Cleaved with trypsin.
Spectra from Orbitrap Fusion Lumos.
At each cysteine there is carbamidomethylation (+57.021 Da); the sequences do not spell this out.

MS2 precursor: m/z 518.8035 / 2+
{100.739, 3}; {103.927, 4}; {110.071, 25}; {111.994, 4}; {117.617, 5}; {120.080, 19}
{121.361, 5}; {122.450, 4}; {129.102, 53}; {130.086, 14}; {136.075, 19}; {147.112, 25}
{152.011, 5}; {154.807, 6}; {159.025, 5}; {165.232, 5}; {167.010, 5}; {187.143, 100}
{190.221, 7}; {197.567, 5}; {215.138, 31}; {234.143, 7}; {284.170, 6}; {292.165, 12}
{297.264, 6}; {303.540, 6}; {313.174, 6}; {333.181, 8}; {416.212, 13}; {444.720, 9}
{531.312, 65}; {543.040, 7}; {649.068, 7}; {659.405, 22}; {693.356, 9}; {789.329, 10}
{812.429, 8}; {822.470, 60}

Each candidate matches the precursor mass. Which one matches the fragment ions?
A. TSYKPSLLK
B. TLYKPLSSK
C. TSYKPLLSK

B.

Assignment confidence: very high
Peak assignments:
* 147.112 = y1
* 234.143 = y2
* 531.312 = y5
* 659.405 = y6
* 822.470 = y7
* 215.138 = b2
* 129.102 = y1-H2O
* 130.086 = y1-NH3
* 187.143 = a2
* 292.165 = int. YK
* 136.075 = immonium Y